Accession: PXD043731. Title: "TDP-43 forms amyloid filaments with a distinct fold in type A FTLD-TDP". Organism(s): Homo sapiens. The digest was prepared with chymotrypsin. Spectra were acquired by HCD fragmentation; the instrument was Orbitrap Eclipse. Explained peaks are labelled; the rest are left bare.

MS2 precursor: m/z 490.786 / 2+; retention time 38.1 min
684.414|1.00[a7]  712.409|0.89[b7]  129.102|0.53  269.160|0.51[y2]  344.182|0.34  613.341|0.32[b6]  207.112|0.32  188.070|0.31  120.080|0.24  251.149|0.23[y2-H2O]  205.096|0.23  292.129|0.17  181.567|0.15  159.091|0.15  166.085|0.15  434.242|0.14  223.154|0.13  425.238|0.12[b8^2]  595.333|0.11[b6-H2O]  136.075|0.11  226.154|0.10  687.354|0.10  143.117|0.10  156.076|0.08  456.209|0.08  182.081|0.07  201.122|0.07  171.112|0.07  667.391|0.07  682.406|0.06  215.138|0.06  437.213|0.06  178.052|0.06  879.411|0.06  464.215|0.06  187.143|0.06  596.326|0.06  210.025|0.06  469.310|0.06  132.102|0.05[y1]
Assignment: RQGIASVHL
Estimated confidence: favoured, 75%
Next best: GTGLRAGVHI (outside chance, 10%); another sequence or form (outside chance, 15%)
Different peptides fit this precursor.